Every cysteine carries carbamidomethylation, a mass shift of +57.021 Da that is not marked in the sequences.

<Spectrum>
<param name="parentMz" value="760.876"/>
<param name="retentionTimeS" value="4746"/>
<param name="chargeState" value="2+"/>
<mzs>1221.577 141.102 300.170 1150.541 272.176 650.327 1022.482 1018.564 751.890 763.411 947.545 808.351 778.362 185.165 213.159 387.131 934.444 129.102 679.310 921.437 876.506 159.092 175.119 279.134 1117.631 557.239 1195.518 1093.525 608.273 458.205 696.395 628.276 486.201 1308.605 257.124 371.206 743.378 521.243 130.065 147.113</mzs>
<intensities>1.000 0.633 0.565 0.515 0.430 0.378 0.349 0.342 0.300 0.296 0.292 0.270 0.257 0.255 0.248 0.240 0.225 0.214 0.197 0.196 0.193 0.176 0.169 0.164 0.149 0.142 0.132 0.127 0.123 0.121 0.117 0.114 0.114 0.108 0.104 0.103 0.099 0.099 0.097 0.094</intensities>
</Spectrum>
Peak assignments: y1-H2O 129.102; y1 147.113; imm(W) 159.092; a2 272.176; b2 300.170; b3 371.206; y4 521.243; y5 608.273; y6 679.310; y7 808.351; y8 921.437; y9 1022.482; y10 1093.525; y11 1150.541; y12 1221.577
Call: IWAGATIEASDMQK
Confidence: almost certain
Alternatives: -
Modified residues: none | Cleavages seen: 10 of 13 | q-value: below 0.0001 | Measured neutral mass: 1519.737 Da

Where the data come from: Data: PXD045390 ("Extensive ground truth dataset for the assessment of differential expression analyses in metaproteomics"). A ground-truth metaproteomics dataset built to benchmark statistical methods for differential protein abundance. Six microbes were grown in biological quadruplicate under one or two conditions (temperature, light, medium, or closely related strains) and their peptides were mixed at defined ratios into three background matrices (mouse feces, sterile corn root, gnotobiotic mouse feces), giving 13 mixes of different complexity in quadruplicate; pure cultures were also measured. Enzymatic digestion was performed using trypsin. Mass spectrometer: Orbitrap Exploris 480. Fragmentation method: HCD.